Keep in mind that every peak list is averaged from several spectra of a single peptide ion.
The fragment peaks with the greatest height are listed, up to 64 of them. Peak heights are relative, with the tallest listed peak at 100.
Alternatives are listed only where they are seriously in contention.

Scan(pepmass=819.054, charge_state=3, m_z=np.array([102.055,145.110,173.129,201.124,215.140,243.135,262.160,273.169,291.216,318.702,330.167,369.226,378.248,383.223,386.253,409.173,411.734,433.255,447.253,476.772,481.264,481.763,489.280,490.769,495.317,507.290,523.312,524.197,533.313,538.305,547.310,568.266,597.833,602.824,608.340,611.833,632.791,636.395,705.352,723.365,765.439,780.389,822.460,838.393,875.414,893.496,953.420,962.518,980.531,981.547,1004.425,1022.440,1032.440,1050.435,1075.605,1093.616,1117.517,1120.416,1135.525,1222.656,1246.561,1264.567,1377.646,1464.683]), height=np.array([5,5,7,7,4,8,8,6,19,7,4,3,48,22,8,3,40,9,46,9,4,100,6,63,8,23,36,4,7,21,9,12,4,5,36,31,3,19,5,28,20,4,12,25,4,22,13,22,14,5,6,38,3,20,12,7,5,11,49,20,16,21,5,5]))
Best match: [+144.1021]-QLHIEGASLELS[+79.9663]DDDTESK[+144.1021]
Confidence: very strong, 99%
Elemental formula: C94[13C]6H164N25[15N]2O42P
Theoretical neutral mass: 2454.1407 Da
Explained intensity: 91%
From protein: Myosin-10 (Myh10, Q61879)
Residues whose order the peaks leave open: none
Explained peaks: b8-18^2+ at 481.763; b8^2+ at 490.769; y9-98 at 1135.525; y2 at 378.248; b7^2+ at 447.253; b6^2+ at 411.734; y8-98 at 1022.440; y4 at 608.340; b3 at 523.312; b10^2+ at 611.833; y5 at 723.365; y6 at 838.393; y3 at 507.290; b5^2+ at 383.223; b7 at 893.496; b8-18 at 962.518; b9-18^2+ at 538.305; y10-98 at 1264.567; b10 at 1222.656; b5 at 765.439; b4 at 636.395; y1 at 291.216; b8 at 980.531; y7 at 953.420; b9-18 at 1075.605; y9-98^2+ at 568.266; b6 at 822.460; y8 at 1120.416; b9^2+ at 547.310; b2 at 386.253; int(IE) at 243.135; b3^2+ at 262.160; a3 at 495.317; b4^2+ at 318.702; int(SL-28) at 173.129; int(SL) at 201.124; b9 at 1093.616; b1 at 273.169; y3-18 at 489.280; b10-18^2+ at 602.824; imm(E) at 102.055; y12-98 at 1464.683; intact tag at 145.110; b8 13C at 981.547; y11-98 at 1377.646; y5-18 at 705.352; int(IE-28) at 215.140; int(SLE) at 330.167; b2-17 at 369.226; y10-98^2+ at 632.791

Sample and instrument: organism=Mus musculus. Spectra were acquired by HCD fragmentation.